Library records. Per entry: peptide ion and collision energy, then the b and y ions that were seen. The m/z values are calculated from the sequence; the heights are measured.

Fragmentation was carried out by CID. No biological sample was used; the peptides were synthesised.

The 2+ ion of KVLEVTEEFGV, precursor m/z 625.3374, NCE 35
(175.108 3) (y2)
(228.171 20) (b2)
(285.186 1) (b5++)
(322.176 190) (y3)
(341.255 101) (b3)
(400.232 2) (b7++)
(451.219 105) (y4)
(464.753 17) (b8++)
(470.297 211) (b4)
(538.287 111) (b9++)
(566.798 291) (b10++)
(569.366 999) (b5)
(580.261 175) (y5)
(670.413 233) (b6)
(681.309 715) (y6)
(780.377 220) (y7)
(799.456 188) (b7)
(909.420 154) (y8)
(928.499 417) (b8)
(1022.504 49) (y9)
(1075.567 491) (b9)
(1121.573 1) (y10)
(1132.589 150) (b10)

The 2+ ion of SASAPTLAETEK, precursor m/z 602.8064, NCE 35
(246.108 44) (b3)
(276.155 6) (y2)
(317.146 121) (b4)
(377.203 33) (y3)
(396.211 8) (y7++)
(414.198 5) (b5)
(444.737 227) (y8++)
(480.256 47) (y9++)
(506.246 77) (y4)
(515.246 148) (b6)
(523.772 142) (y10++)
(559.290 15) (y11++)
(577.283 95) (y5)
(628.330 35) (b7)
(690.367 26) (y6)
(699.367 29) (b8)
(791.415 33) (y7)
(828.410 16) (b9)
(888.467 999) (y8)
(929.457 10) (b10)
(959.504 92) (y9)
(1046.536 211) (y10)
(1058.500 12) (b11)
(1117.573 1) (y11)

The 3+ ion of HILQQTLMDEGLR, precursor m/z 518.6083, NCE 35
(173.116 6) (y3++)
(175.119 35) (y1)
(182.621 2) (b3++)
(246.650 30) (b4++)
(251.150 22) (b2)
(288.203 34) (y2)
(295.151 21) (y5++)
(310.679 55) (b5++)
(345.224 135) (y3)
(360.671 139) (y6++)
(361.203 391) (b6++)
(364.234 22) (b3)
(417.745 433) (b7++)
(467.737 60) (y8++)
(474.267 304) (y4)
(483.265 235) (b8++)
(492.293 122) (b4)
(531.766 82) (y9++)
(540.779 53) (b9++)
(589.294 482) (y5)
(595.795 7) (y10++)
(605.300 153) (b10++)
(620.352 79) (b5)
(633.811 79) (b11++)
(652.337 16) (y11++)
(690.353 144) (b12++)
(708.879 4) (y12++)
(720.334 999) (y6)
(721.399 446) (b6)
(833.419 178) (y7)
(834.483 238) (b7)
(934.466 39) (y8)
(965.524 16) (b8)
(1062.525 2) (y9)
(1080.551 2) (b9)
(1266.615 1) (b11)

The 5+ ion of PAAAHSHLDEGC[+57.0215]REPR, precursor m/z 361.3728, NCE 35
(136.589 4) (y2++)
(169.097 44) (b2)
(175.119 23) (y1)
(186.443 1) (y4+++)
(201.111 22) (y3++)
(224.619 144) (b5++)
(224.779 144) (b7+++)
(240.134 41) (b3)
(258.794 10) (y6+++)
(262.473 13) (b8+++)
(268.135 9) (b6++)
(272.172 532) (y2)
(279.161 16) (y4++)
(300.816 769) (b9+++)
(311.171 37) (b4)
(336.664 478) (b7++)
(340.151 30) (y8+++)
(343.830 138) (b10+++)
(362.837 1) (b11+++)
(377.845 204) (y9+++)
(387.687 333) (y6++)
(393.206 55) (b8++)
(401.214 39) (y3)
(416.181 8) (b12+++)
(423.532 45) (y10+++)
(448.230 30) (b5)
(450.720 83) (b9++)
(452.209 999) (y7++)
(452.542 999) (y11+++)
(468.214 28) (b13+++)
(498.229 90) (y12+++)
(509.722 738) (y8++)
(515.241 40) (b10++)
(521.908 175) (y13+++)
(535.262 20) (b6)
(543.579 19) (b15+++)
(543.752 19) (b11++)
(545.587 64) (y14+++)
(557.315 24) (y4)
(566.264 109) (y9++)
(569.266 4) (y15+++)
(634.794 20) (y10++)
(672.321 9) (b7)
(678.310 31) (y11++)
(717.346 1) (y5)
(785.405 1) (b8)
(1086.496 1) (b11)

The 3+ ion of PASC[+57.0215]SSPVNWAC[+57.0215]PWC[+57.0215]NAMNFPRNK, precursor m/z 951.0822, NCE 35
(331.193 22) (y5++)
(388.214 43) (y6++)
(416.160 90) (b4)
(417.257 35) (y3)
(453.734 37) (y7++)
(489.253 61) (y8++)
(503.192 82) (b5)
(514.310 297) (y4)
(546.274 51) (y9++)
(590.224 117) (b6)
(626.290 98) (y10++)
(661.378 199) (y5)
(687.277 60) (b7)
(719.329 69) (y11++)
(767.856 999) (y12++)
(775.421 290) (y6)
(786.345 211) (b8)
(847.871 797) (y13++)
(883.390 636) (y14++)
(900.388 239) (b9)
(906.461 278) (y7)
(976.429 380) (y15++)
(977.499 219) (y8)
(1082.985 103) (y17++)
(1086.467 125) (b10)
(1091.542 145) (y9)
(1157.504 171) (b11)
(1175.027 961) (y19++)
(1251.572 183) (y10)
(1296.045 44) (b22++)
(1317.535 212) (b12)
(1353.067 56) (b23++)
(1414.588 19) (b13)
(1437.651 32) (y11)
(1534.704 258) (y12)
(1694.735 50) (y13)
(1760.698 12) (b15)
(1765.772 14) (y14)
(1874.741 5) (b16)
(1951.851 8) (y15)

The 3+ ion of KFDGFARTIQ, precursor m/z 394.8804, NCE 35
(147.076 172) (y1)
(196.102 1) (b3++)
(224.613 2) (b4++)
(259.158 4) (y4++)
(260.160 18) (y2)
(276.171 3) (b2)
(294.677 43) (y5++)
(298.147 26) (b5++)
(333.666 29) (b6++)
(361.208 14) (y3)
(368.211 19) (y6++)
(391.198 1) (b3)
(411.716 62) (b7++)
(448.219 85) (b4)
(454.235 5) (y8++)
(462.240 89) (b8++)
(517.309 71) (y4)
(518.782 999) (b9++)
(527.769 92) (y9++)
(588.346 77) (y5)
(595.287 73) (b5)
(666.325 2) (b6)
(735.415 1) (y6)
(792.436 1) (y7)
(822.426 1) (b7)
(907.463 1) (y8)
(923.473 1) (b8)

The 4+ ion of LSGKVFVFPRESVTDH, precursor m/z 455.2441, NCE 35
(136.055 1) (y2++)
(156.077 27) (y1)
(193.624 1) (b4++)
(201.123 52) (b2)
(236.114 3) (y4++)
(243.158 2) (b5++)
(258.145 1) (b3)
(271.104 4) (y2)
(314.154 14) (y8+++)
(316.692 21) (b6++)
(344.151 5) (y6++)
(363.177 60) (y9+++)
(366.226 42) (b7++)
(372.151 18) (y3)
(377.894 6) (b10+++)
(386.240 10) (b4)
(396.200 13) (y10+++)
(420.908 5) (b11+++)
(422.201 3) (y7++)
(439.760 43) (b8++)
(445.223 14) (y11+++)
(449.919 7) (b12+++)
(470.728 409) (y8++)
(471.220 409) (y4)
(478.245 6) (y12+++)
(482.942 1) (b13+++)
(485.308 9) (b5)
(488.287 3) (b9++)
(516.624 7) (b14+++)
(520.944 13) (y13+++)
(539.951 999) (y14+++)
(544.262 282) (y9++)
(554.966 13) (b15+++)
(558.252 5) (y5)
(566.337 13) (b10++)
(568.962 771) (y15+++)
(593.796 112) (y10++)
(630.859 4) (b11++)
(632.377 41) (b6)
(667.330 71) (y11++)
(674.375 20) (b12++)
(687.294 1) (y6)
(716.865 84) (y12++)
(723.909 10) (b13++)
(731.445 61) (b7)
(774.433 2) (b14++)
(780.912 8) (y13++)
(878.513 3) (b8)

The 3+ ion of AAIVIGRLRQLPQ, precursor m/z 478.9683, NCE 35
(143.081 30) (b2)
(147.076 10) (y1)
(244.129 171) (y2)
(256.166 114) (b3)
(321.190 1) (y5++)
(341.224 8) (b7++)
(355.234 95) (b4)
(357.213 11) (y3)
(377.732 1) (y6++)
(468.318 74) (b5)
(475.817 1) (b9++)
(484.293 81) (y8++)
(485.272 13) (y4)
(525.340 19) (b6)
(539.846 31) (b10++)
(540.835 318) (y9++)
(590.370 485) (y10++)
(596.388 850) (b11++)
(641.373 3) (y5)
(644.914 41) (b12++)
(646.912 999) (y11++)
(681.441 2) (b7)
(682.430 52) (y12++)
(754.457 4) (y6)
(794.525 1) (b8)
(1078.684 1) (b10)
(1080.664 1) (y9)

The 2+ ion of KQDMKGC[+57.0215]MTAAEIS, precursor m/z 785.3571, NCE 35
(257.161 7) (b2)
(348.177 3) (y3)
(372.188 40) (b3)
(419.214 3) (y4)
(490.212 10) (b8++)
(490.251 10) (y5)
(503.228 49) (b4)
(534.247 2) (y10++)
(540.735 10) (b9++)
(576.254 30) (b10++)
(591.298 7) (y6)
(611.773 99) (b11++)
(631.323 77) (b5)
(657.280 3) (y12++)
(676.294 423) (b12++)
(688.345 24) (b6)
(721.310 45) (y13++)
(722.339 13) (y7)
(732.836 999) (b13++)
(848.375 31) (b7)
(882.370 5) (y8)
(939.391 10) (y9)
(979.416 57) (b8)
(1067.486 20) (y10)
(1080.464 56) (b9)
(1151.501 58) (b10)
(1198.526 64) (y11)
(1222.538 49) (b11)
(1313.553 22) (y12)
(1351.580 21) (b12)
(1441.612 35) (y13)

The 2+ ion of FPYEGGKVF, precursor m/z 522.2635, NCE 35
(166.086 102) (y1)
(245.128 141) (b2)
(254.150 3) (y5++)
(265.155 160) (y2)
(390.190 67) (b7++)
(393.250 13) (y3)
(400.203 179) (y7++)
(408.192 86) (b3)
(439.724 471) (b8++)
(448.729 999) (y8++)
(450.271 55) (y4)
(507.293 304) (y5)
(537.234 95) (b4)
(594.256 19) (b5)
(636.335 153) (y6)
(651.277 26) (b6)
(779.372 343) (b7)
(799.398 441) (y7)
(878.441 166) (b8)
(896.451 75) (y8)

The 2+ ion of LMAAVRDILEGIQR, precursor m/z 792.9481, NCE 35
(245.132 47) (b2)
(303.178 38) (y2)
(316.169 56) (b3)
(379.205 3) (b7++)
(387.206 47) (b4)
(414.751 7) (y7++)
(416.262 31) (y3)
(473.283 964) (y4)
(486.274 31) (b5)
(492.289 10) (b9++)
(550.315 46) (y9++)
(556.810 23) (b10++)
(585.321 43) (b11++)
(599.849 30) (y10++)
(602.326 191) (y5)
(635.367 70) (y11++)
(642.376 163) (b6)
(670.886 107) (y12++)
(715.410 246) (y6)
(736.406 50) (y13++)
(757.403 707) (b7)
(828.494 728) (y7)
(870.487 139) (b8)
(943.521 429) (y8)
(983.571 257) (b9)
(1099.622 10) (y9)
(1112.613 999) (b10)
(1169.635 197) (b11)
(1198.690 6) (y10)
(1269.727 8) (y11)
(1282.719 235) (b12)
(1340.765 6) (y12)
(1410.777 300) (b13)

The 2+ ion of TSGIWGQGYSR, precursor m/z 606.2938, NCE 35
(175.119 5) (y1)
(189.087 20) (b2)
(246.108 67) (b3)
(262.151 56) (y2)
(305.651 2) (y5++)
(334.162 2) (y6++)
(359.193 158) (b4)
(425.214 46) (y3)
(427.201 65) (y7++)
(482.236 188) (y4)
(483.743 59) (y8++)
(512.254 107) (y9++)
(545.272 193) (b5)
(555.770 47) (y10++)
(602.293 1) (b6)
(610.294 19) (y5)
(667.316 655) (y6)
(730.352 43) (b7)
(787.373 19) (b8)
(853.395 999) (y7)
(950.437 38) (b9)
(966.479 32) (y8)
(1023.501 117) (y9)
(1037.469 15) (b10)
(1110.533 2) (y10)